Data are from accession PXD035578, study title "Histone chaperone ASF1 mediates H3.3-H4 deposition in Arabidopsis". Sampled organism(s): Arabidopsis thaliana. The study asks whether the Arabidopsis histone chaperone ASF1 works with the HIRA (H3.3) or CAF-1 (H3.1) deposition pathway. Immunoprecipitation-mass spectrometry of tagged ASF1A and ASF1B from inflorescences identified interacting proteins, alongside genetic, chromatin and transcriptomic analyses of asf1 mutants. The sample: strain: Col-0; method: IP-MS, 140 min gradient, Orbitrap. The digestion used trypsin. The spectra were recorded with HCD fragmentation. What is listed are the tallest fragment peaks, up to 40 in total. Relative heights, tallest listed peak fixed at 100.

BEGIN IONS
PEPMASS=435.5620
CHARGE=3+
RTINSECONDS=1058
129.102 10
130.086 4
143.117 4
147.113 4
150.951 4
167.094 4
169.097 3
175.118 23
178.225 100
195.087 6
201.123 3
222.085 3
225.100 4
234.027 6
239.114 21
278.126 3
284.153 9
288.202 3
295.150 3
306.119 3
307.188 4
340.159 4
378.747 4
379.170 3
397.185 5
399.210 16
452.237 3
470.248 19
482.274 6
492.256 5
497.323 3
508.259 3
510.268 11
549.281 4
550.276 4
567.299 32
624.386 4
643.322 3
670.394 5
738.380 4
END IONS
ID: THTGLIDPASHR [high, 99%]
Mods: none
Molecular formula: C55H89N19O18
Monoisotopic mass: 1303.6633 Da
Precursor mass error: +0.7 ppm
Explained intensity: 49%
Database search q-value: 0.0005
Protein: (thale cress) hypothetical protein (AXX17_At3g07450, A0A384LA38)
Taxon: Arabidopsis thaliana
Neutral mass: 1303.664 Da
Specificity: one end was not made by the enzyme
Ion assignments:
internal-PA: 169.097
y1: 175.118
internal-SH: 225.100
b2: 239.114
y5^2: 284.153
y2-NH3: 295.150
b3: 340.159
b4-H2O: 379.170
b4: 397.185
y3: 399.210
y4-H2O: 452.237
y4: 470.248
a5: 482.274
b5-H2O: 492.256
b5: 510.268
y5-H2O: 549.281
y5-NH3: 550.276
y5: 567.299
b7: 738.380